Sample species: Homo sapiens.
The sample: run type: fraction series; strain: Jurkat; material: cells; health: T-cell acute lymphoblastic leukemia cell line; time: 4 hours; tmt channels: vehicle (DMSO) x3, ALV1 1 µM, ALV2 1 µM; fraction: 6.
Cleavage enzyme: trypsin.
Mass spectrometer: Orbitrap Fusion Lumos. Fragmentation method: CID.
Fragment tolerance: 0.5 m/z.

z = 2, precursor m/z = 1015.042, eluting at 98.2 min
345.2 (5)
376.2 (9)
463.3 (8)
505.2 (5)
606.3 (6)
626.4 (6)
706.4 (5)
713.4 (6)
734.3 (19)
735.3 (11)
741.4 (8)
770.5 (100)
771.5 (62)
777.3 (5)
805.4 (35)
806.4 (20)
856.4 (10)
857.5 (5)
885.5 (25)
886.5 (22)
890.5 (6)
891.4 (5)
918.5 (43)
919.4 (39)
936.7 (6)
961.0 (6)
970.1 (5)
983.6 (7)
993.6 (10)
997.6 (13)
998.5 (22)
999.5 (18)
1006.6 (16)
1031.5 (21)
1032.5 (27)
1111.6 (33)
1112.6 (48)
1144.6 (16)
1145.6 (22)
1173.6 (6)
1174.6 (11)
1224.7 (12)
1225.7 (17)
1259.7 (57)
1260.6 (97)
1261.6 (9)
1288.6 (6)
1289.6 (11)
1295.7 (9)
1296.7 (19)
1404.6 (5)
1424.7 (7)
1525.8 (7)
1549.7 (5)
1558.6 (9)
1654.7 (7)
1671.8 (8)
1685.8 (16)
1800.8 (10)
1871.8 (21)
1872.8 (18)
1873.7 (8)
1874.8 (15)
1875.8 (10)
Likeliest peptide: [TMT6plex]-DC[Carbamidomethyl]TQAILLDGSYSK[TMT6plex]
Estimated confidence: high, 99%
Close rivals: nothing close
Molecular formula: C82[13C]8H147N19[15N]2O29S; Explained intensity: 50%; Cleavages seen: 13 of 13; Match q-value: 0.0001; Species: Homo sapiens; Measured neutral mass: 2028.069 Da
Peak assignments:
b1	345.2
y1	376.2
y2	463.3
b2	505.2
b3	606.3
y3	626.4
a4	706.4
y4	713.4
b4	734.3
b4 M+1	735.3
y5	770.5
y5 M+1	771.5
a5	777.3
b5	805.4
b5 M+1	806.4
y6	885.5
a6	890.5
b6	918.5
y7	998.5
y7 M+1	999.5
b7	1031.5
y8	1111.6
b8	1144.6
y9	1224.7
b9	1259.7
y10	1295.7
b12-17	1549.7